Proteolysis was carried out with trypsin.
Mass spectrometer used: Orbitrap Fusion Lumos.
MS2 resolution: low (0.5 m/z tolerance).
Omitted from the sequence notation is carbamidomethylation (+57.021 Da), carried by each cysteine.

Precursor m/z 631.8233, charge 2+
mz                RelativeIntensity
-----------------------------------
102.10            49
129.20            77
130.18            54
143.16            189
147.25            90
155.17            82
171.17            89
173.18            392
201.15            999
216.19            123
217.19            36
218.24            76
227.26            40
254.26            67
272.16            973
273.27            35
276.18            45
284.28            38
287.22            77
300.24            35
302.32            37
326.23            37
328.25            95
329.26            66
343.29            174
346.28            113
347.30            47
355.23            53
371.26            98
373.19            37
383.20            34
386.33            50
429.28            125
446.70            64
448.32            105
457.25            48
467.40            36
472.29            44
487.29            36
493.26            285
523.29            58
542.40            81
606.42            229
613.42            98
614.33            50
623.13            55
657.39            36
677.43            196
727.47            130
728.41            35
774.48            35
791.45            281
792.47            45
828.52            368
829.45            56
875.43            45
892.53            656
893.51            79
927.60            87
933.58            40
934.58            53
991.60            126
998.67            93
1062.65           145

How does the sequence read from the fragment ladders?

A neutral mass of 1261.632 Da follows from the precursor at m/z 631.8233 with charge 2+.

From a start of water plus a proton (19.018), the y ions read from the C-terminal end:
y1 147.25: +128.23 = K/Q
y2 218.24: +70.99 = A
y3 346.28: +128.04 = K/Q
y4 493.26: +146.98 = tentatively F, or M(+15.99)
y5 606.42: +113.16 = L/I
y6 677.43: +71.01 = A
y7 791.45: +114.02 = N
y8 892.53: +101.08 = T
y9 991.60: +99.07 = V
y10 1062.65: +71.05 = A
Subtract the last y ion from the whole peptide (MH+): 199.99 = a gap, perhaps A + E, or L/I + S, or T + V

The b series goes from the N-terminus, and its starting value is a proton (1.007):
b2 201.15: +200.14 = a gap, perhaps A + E, or L/I + S, or T + V
b3 272.16: +71.01 = A
b4 371.26: +99.10 = V
b5 472.29: +101.03 = T
b7 657.39: +185.10 = a gap, perhaps A + N, or G + K/Q

The steps fix [200.14]AVTNAL[146.98](K/Q)A(K/Q), where a mass stands for residues that they leave open. I and L are not distinguished.

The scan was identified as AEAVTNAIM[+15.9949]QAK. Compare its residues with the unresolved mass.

- AE: calculated 200.080, observed 200.14
- M[+15.9949]: calculated 147.035, observed 146.98
Whole peptide: calculated 1261.634 Da, measured 1261.632.

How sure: very strong, 99%
Annotation: 201.15 b2+ | 272.16 b3+ | 892.53 y8+ | 173.18 a2+ | 493.26 y4+ | 791.45 y7+ | 606.42 y5+ | 677.43 y6+ | 343.29 a4+ | 1062.65 y10+ | 991.60 y9+ | 346.28 y3+ | 371.26 b4+ | 328.25 y3-H2O+ | 147.25 y1+ | 893.51 y8+ 13C | 129.20 y1-H2O+ | 218.24 y2+ | 254.26 b3-H2O+ | 792.47 y7+ 13C | 875.43 y8-NH3+ | 472.29 b5+ | 657.39 b7+ | 774.48 y7-NH3+